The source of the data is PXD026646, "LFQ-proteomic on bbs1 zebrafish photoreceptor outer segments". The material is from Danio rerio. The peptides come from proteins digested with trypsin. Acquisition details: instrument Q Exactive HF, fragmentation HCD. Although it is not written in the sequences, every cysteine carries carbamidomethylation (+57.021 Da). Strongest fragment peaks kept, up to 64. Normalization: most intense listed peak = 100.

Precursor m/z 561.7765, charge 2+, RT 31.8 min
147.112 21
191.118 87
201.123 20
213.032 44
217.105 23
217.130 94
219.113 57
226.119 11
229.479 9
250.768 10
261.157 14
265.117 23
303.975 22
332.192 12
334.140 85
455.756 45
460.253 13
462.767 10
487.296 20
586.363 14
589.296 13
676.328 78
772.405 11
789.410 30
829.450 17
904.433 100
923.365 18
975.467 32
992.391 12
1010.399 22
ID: FADLSEQANK - confident, 99%
Molecular formula: C48H75N13O18
Calculated monoisotopic mass: 1121.5353 Da
Matched intensity: 58%
Bonds covered: 9 of 9
Protein match: Internexin neuronal intermediate filament protein, alpha b (inab, F1Q8F1)
Residues: 280-289
Organism: Danio rerio
Residues the ladder does not order: none
Assigned peaks:
147.112 21 y(1)
191.118 87 a(2)
201.123 20 int. LS
213.032 44 ?
217.105 23 ?
217.130 94 ?
219.113 57 b(2)
226.119 11 ?
229.479 9 ?
250.768 10 ?
261.157 14 y(2)
265.117 23 ?
303.975 22 ?
332.192 12 y(3)
334.140 85 b(3)
455.756 45 ?
460.253 13 y(4)
462.767 10 ?
487.296 20 ?
586.363 14 ?
589.296 13 y(5)
676.328 78 y(6)
772.405 11 ?
789.410 30 y(7)
829.450 17 ?
904.433 100 y(8)
923.365 18 ?
975.467 32 y(9)
992.391 12 ?
1010.399 22 ?